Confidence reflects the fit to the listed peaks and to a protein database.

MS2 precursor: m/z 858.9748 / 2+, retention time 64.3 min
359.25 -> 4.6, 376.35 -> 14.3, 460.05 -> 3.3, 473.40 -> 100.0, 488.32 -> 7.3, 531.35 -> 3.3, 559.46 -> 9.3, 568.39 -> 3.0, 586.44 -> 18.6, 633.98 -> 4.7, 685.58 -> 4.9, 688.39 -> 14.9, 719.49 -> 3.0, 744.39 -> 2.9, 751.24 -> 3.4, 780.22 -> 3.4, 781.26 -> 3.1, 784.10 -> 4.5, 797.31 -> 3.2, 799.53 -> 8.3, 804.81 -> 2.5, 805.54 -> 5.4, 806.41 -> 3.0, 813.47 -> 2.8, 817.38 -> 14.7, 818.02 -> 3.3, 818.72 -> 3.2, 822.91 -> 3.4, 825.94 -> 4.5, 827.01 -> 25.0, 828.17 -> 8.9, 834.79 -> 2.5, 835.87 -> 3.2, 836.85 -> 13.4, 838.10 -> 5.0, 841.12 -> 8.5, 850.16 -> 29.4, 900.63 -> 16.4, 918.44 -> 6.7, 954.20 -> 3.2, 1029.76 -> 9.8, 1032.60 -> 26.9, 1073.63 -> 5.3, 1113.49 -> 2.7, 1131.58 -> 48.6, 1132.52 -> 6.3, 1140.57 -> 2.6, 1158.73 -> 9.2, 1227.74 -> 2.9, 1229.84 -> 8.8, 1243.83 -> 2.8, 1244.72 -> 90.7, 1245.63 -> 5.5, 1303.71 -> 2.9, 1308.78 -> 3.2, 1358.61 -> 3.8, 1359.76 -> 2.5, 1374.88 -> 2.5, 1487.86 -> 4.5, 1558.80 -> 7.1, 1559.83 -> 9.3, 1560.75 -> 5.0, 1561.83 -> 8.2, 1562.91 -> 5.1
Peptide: [+229.1629]-EEAEETNVLPK[+229.1629] (very high)
Modified residues: a TMT 6/10/11-plex tag on the N-terminus and a TMT 6/10/11-plex tag on K11 | Precursor error: +0.2 ppm | Explained intensity: 70% | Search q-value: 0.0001 | Observed mass: 1715.935 Da | Residues the ladder does not order: none
Assigned peaks:
| m/z | ion |
|---|---|
| 359.25 | b1 |
| 376.35 | y1 |
| 473.40 | y2 |
| 488.32 | b2 |
| 531.35 | a3 |
| 559.46 | b3 |
| 568.39 | y3-H2O |
| 586.44 | y3 |
| 685.58 | y4 |
| 688.39 | b4 |
| 799.53 | y5 |
| 817.38 | b5 |
| 850.16 | parent-H2O²⁺ |
| 900.63 | y6 |
| 918.44 | b6 |
| 1029.76 | y7 |
| 1032.60 | b7 |
| 1131.58 | b8 |
| 1132.52 | b8 M+1 |
| 1158.73 | y8 |
| 1227.74 | b9-NH3 |
| 1229.84 | y9 |
| 1244.72 | b9 |
| 1245.63 | b9 M+1 |

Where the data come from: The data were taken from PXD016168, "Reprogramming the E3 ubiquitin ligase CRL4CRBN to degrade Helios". The sample originates from Homo sapiens. Conditions of this sample: run type: fraction series; strain: Jurkat; material: cells; health: T-cell acute lymphoblastic leukemia cell line; time: 4 hours; tmt channels: vehicle (DMSO) x3, ALV1 1 µM, ALV2 1 µM; fraction: 14. Cleavage enzyme: trypsin. MS instrument: Orbitrap Fusion Lumos | fragmentation: CID. Fragment tolerance: 0.5 m/z.